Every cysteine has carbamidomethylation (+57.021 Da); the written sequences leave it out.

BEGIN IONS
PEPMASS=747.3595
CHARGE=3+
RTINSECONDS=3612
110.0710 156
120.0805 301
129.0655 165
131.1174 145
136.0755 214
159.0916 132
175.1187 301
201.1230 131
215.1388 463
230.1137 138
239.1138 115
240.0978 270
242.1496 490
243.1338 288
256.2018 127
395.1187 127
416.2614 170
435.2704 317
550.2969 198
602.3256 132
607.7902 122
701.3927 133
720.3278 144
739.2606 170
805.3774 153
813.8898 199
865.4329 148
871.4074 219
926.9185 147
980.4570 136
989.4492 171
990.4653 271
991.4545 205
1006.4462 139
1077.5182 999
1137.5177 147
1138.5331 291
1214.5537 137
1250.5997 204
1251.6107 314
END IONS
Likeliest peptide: LEQQN[Deamidated]GLQNHPDTVDDLFR
Conf.: fairly high, 90%
Modified residues: deamidation on N5
Chemical formula: C95H146N28O35
Explained intensity: 59%
Backbone bonds with an ion: 10 of 18
Annotation: 110.0710 -> Imm-H; 120.0805 -> Imm-F; 175.1187 -> y1; 201.1230 -> int(TV); 215.1388 -> a2; 242.1496 -> int(LQ); 243.1338 -> b2; 435.2704 -> y3; 550.2969 -> y4; 607.7902 -> y10++; 720.3278 -> y12-NH3++; 805.3774 -> y14-NH3++; 813.8898 -> y14++; 865.4329 -> y7; 871.4074 -> y15++; 926.9185 -> y16-NH3++; 980.4570 -> y8; 990.4653 -> y17-H2O++; 1077.5182 -> y9

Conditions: Derived from Homo sapiens. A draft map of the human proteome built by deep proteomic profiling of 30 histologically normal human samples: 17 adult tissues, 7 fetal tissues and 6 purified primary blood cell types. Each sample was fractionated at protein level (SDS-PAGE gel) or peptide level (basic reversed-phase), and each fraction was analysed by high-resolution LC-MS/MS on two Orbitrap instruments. Conditions of this sample: clinical group: histologically normal; time: adult; material: B cells; extract: basic reversed-phase peptide fractionation; method: basic reversed-phase fractionation, LTQ Orbitrap Elite; fraction: 03. Fragmentation by HCD.